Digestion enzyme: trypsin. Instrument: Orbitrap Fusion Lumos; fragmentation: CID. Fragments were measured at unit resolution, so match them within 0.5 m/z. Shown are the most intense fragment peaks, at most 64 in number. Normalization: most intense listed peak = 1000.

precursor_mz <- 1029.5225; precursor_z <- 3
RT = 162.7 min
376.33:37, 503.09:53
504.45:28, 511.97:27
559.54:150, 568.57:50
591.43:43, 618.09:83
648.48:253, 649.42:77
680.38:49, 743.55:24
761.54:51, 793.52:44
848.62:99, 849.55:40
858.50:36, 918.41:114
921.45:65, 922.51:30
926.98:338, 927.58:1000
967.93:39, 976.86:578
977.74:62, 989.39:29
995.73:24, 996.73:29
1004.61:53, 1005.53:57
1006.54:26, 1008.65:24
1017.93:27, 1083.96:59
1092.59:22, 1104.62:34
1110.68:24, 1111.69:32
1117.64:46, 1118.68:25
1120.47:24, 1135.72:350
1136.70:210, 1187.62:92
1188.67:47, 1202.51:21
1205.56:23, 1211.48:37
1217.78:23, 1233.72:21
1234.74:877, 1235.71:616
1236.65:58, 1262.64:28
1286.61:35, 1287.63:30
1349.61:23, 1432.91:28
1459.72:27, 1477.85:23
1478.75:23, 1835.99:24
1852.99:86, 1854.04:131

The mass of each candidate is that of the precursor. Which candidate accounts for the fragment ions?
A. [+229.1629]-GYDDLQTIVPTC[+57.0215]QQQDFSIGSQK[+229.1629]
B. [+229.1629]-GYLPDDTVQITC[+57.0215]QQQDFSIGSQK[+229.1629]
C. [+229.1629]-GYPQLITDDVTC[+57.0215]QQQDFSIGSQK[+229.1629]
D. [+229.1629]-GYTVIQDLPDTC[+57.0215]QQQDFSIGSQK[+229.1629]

Which one? A, [+229.1629]-GYDDLQTIVPTC[+57.0215]QQQDFSIGSQK[+229.1629]. A count of matched b and y ions gives 18 for A, 10 for B, 11 for C and 10 for D.

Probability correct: 0.99
Ion assignments:
376.33	y1
504.45	y2
559.54	b8-H2O++
591.43	y3
618.09	b9++
648.48	y4
649.42	y4 13C
680.38	b4
743.55	y5-H2O
761.54	y5
793.52	b5
848.62	y6
849.55	y6 13C
918.41	y14-H2O++ or y14-NH3++
921.45	b6
922.51	b6 13C
926.98	y14++
976.86	y15++
995.73	y7
1004.61	b7-H2O
1005.53	b7-NH3
1006.54	b7-NH3 13C
1092.59	y8-H2O
1110.68	y8
1117.64	b8-H2O
1135.72	b8
1136.70	b8 13C
1217.78	b9-NH3
1234.74	b9
1235.71	b9 13C
1432.91	b11
1477.85	y11-NH3
1478.75	y11-NH3 13C
1835.99	y14-NH3
1852.99	y14